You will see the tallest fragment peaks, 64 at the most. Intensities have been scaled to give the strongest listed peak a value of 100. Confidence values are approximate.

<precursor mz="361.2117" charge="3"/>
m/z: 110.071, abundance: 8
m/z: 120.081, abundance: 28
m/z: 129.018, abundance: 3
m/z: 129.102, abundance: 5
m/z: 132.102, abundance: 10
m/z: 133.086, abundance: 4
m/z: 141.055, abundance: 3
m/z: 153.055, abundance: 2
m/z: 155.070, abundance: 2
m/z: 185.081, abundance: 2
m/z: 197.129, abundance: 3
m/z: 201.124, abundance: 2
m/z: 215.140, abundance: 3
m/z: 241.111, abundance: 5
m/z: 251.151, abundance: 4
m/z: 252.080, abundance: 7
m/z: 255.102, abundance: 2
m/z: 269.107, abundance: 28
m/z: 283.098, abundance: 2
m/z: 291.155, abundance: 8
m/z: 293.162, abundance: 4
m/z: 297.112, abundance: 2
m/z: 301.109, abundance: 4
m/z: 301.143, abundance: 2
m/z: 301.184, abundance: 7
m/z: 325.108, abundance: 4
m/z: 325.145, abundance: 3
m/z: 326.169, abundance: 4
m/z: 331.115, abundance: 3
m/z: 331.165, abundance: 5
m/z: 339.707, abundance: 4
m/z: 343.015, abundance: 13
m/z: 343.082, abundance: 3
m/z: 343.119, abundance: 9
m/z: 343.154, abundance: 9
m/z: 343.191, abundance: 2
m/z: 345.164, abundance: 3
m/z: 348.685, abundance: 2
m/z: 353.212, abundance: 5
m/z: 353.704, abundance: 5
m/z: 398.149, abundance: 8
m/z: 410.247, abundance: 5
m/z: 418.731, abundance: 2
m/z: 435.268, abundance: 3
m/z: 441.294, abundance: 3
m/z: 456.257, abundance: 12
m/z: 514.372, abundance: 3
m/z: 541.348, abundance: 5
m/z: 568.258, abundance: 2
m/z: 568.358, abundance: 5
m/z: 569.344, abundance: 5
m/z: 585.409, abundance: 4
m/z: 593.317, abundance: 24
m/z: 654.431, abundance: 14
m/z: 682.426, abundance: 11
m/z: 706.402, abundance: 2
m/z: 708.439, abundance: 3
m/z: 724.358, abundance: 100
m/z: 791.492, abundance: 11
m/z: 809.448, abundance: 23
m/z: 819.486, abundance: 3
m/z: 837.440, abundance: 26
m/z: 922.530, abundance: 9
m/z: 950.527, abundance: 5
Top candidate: MHEVARILL, high
Formula: C48H84N14O12S
Monoisotopic mass: 1080.6114 Da
Precursor error: +1.7 ppm
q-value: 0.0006
Source protein: Zinc finger HIT domain-containing protein 2 (ZNHIT2, Q9UHR6)
Organism: Homo sapiens
Precursor neutral mass: 1080.613 Da
Order not shown by the fragments: M1-H2
Fragment assignments:
110.071 → Imm-H
132.102 → y1
241.111 → a2
269.107 → b2
398.149 → b3
456.257 → internal-EVAR
514.372 → y4
568.258 → b5
585.409 → y5
724.358 → b6
809.448 → a7
837.440 → b7
922.530 → a8
950.527 → b8

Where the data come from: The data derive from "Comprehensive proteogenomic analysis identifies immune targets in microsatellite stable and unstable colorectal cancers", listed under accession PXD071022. The sample analysed here came from Homo sapiens. Protease: none. Mass spectrometer used: Orbitrap Ascend.